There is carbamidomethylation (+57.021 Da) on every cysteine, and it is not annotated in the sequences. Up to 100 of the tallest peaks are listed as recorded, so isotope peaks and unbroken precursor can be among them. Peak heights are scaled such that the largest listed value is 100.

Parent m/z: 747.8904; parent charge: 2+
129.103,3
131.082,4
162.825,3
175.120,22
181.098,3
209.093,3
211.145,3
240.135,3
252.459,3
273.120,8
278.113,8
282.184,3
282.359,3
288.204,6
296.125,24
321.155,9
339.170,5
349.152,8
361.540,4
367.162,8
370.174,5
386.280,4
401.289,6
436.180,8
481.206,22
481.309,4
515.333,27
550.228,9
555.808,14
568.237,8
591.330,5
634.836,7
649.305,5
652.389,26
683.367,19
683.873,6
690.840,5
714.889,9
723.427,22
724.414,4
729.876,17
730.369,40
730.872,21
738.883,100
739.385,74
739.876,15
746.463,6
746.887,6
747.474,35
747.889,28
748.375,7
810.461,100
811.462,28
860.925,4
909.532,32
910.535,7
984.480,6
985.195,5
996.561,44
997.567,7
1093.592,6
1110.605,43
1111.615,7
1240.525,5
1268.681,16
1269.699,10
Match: EPSANSVSAHNLLR
How sure: 99%
Modified residues: none
Formula: C62H103N21O22
Calculated mass: 1493.7587 Da
Precursor error: +5.1 ppm
Intensity explained: 72%
Species: Homo sapiens
Measured neutral mass: 1493.766 Da
Residues the ladder does not order: none
Peak assignments:
m/z 175.120: y1
m/z 209.093: b2-H2O
m/z 273.120: internal-SAN
m/z 288.204: y2
m/z 296.125: b3-H2O
m/z 367.162: b4-H2O
m/z 370.174: internal-PSAN
m/z 401.289: y3
m/z 481.206: b5-H2O
m/z 515.333: y4
m/z 555.808: y10++
m/z 568.237: b6-H2O
m/z 591.330: y11++
m/z 634.836: y12++
m/z 652.389: y5
m/z 683.367: y13++
m/z 683.873: y13++ isotope
m/z 723.427: y6
m/z 738.883: p-H2O++
m/z 739.385: p-H2O++ isotope
m/z 747.889: p++
m/z 810.461: y7
m/z 811.462: y7 isotope
m/z 909.532: y8
m/z 910.535: y8 isotope
m/z 996.561: y9
m/z 997.567: y9 isotope
m/z 1093.592: y10-NH3
m/z 1110.605: y10
m/z 1111.615: y10 isotope
m/z 1268.681: y12

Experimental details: The sample is from Homo sapiens. Acquired with HCD fragmentation.